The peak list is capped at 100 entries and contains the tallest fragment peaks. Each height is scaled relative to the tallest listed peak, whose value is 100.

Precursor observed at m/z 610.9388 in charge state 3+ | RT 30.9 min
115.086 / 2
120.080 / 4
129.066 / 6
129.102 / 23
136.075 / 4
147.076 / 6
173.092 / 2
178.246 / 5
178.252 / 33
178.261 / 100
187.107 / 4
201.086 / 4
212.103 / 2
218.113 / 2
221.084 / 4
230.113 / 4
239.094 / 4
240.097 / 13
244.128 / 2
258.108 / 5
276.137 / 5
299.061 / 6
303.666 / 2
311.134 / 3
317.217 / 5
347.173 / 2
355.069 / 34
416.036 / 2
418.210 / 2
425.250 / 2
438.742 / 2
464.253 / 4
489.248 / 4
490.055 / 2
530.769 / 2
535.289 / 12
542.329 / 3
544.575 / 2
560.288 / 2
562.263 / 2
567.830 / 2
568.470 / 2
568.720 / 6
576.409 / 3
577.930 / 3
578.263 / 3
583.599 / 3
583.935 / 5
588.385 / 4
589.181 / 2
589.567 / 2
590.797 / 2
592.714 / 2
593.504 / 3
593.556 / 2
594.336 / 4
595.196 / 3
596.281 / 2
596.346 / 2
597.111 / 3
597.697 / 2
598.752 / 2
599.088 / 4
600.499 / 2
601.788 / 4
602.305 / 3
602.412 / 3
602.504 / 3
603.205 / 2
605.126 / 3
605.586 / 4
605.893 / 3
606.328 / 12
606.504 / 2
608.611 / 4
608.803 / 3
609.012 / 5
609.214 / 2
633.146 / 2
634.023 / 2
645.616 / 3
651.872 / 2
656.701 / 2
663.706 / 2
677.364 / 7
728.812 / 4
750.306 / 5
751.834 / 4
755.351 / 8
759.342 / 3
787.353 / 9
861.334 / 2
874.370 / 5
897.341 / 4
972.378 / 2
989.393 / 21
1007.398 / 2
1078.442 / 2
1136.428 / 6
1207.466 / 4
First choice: EQAERYDDM[Oxidation]ASAMKAV (90%)
Calculated mass: 1829.7924 Da
Mass error: +1.2 ppm
Cleavages seen: 6 of 15
Protein match: 14-3-3 protein eta (YWHAH, Q04917)
Position in protein: 15-30
Residues whose order the peaks leave open: E1-Q2, E4-D8, S11-M13, K14-V16
What each peak is: 136.075 imm. Y | 230.113 a2 | 240.097 b2-H2O | 258.108 b2 | 303.666 y6++ | 311.134 b3-H2O | 317.217 y3 | 418.210 internal SAMK | 568.720 b9-H2O++ | 596.281 b5-H2O | 606.328 y6 | 677.364 y7 | 751.834 y13++ | 755.351 y14-CH4SO++ | 759.342 b6-H2O | 787.353 y14++ | 874.370 b7-H2O | 989.393 b8-H2O | 1007.398 b8 | 1136.428 b9-H2O | 1207.466 b10-H2O

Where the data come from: Biological source: Homo sapiens. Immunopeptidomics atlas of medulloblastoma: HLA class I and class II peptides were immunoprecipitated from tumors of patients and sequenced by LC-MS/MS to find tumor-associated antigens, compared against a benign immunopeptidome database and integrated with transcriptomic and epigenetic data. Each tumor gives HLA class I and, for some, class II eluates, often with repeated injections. Experimental condition: material: brain tumor tissue; clinical group: medulloblastoma; extract: HLA class II immunoprecipitation (Tü39 and L243). No protease digestion was performed before the peptides were measured. Peptides were fragmented with HCD and the spectra were recorded on Orbitrap Fusion Lumos.